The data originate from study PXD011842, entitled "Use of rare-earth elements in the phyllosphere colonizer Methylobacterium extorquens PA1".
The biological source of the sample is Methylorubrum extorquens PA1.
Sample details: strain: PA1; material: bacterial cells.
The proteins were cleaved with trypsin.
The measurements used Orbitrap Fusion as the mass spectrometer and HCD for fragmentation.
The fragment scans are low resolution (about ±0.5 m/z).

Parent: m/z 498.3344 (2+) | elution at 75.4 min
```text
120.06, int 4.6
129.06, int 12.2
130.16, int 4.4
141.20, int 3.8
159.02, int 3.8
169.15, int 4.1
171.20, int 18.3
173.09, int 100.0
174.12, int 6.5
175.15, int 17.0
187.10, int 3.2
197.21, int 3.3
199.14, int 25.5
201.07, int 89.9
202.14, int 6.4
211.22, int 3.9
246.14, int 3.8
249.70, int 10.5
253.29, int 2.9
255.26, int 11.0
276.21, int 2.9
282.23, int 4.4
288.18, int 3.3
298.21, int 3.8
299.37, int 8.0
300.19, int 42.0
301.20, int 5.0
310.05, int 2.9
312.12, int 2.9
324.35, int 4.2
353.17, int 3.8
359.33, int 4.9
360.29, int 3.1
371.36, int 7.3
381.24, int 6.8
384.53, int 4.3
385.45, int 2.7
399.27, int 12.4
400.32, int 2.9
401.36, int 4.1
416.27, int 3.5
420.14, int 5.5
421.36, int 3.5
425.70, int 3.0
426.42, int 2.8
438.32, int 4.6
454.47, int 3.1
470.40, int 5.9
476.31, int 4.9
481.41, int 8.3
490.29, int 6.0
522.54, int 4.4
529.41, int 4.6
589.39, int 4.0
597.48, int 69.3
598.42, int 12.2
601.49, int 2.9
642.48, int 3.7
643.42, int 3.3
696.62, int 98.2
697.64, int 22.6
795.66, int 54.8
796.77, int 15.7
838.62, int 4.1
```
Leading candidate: SLVVVPLIR (99%)
Mods: none
Formula: C47H86N12O11
Error: +0.3 ppm
Share of listed intensity explained: 70%
Cleavages seen: 7 of 8
Precursor neutral mass: 994.654 Da
Stretches of unproven order: S1-L2
Peak labels:
```text
120.06, int 4.6 "none"
129.06, int 12.2 "none"
130.16, int 4.4 "none"
141.20, int 3.8 "none"
159.02, int 3.8 "none"
169.15, int 4.1 "none"
171.20, int 18.3 "none"
173.09, int 100.0 "a2"
174.12, int 6.5 "none"
175.15, int 17.0 "y1"
187.10, int 3.2 "none"
197.21, int 3.3 "none"
199.14, int 25.5 "none"
201.07, int 89.9 "b2"
202.14, int 6.4 "none"
211.22, int 3.9 "none"
246.14, int 3.8 "none"
249.70, int 10.5 "y4²⁺"
253.29, int 2.9 "none"
255.26, int 11.0 "none"
276.21, int 2.9 "none"
282.23, int 4.4 "b3-H2O"
288.18, int 3.3 "y2"
298.21, int 3.8 "none"
299.37, int 8.0 "none"
300.19, int 42.0 "b3"
301.20, int 5.0 "none"
310.05, int 2.9 "none"
312.12, int 2.9 "none"
324.35, int 4.2 "none"
353.17, int 3.8 "none"
359.33, int 4.9 "none"
360.29, int 3.1 "none"
371.36, int 7.3 "none"
381.24, int 6.8 "b4-H2O"
384.53, int 4.3 "none"
385.45, int 2.7 "none"
399.27, int 12.4 "b4"
400.32, int 2.9 "b4 M+1"
401.36, int 4.1 "y3"
416.27, int 3.5 "none"
420.14, int 5.5 "none"
421.36, int 3.5 "none"
425.70, int 3.0 "none"
426.42, int 2.8 "none"
438.32, int 4.6 "none"
454.47, int 3.1 "none"
470.40, int 5.9 "none"
476.31, int 4.9 "none"
481.41, int 8.3 "y4-NH3"
490.29, int 6.0 "none"
522.54, int 4.4 "none"
529.41, int 4.6 "none"
589.39, int 4.0 "none"
597.48, int 69.3 "y5"
598.42, int 12.2 "y5 M+1"
601.49, int 2.9 "none"
642.48, int 3.7 "none"
643.42, int 3.3 "none"
696.62, int 98.2 "y6"
697.64, int 22.6 "y6 M+1"
795.66, int 54.8 "y7"
796.77, int 15.7 "y7 M+1"
838.62, int 4.1 "none"
```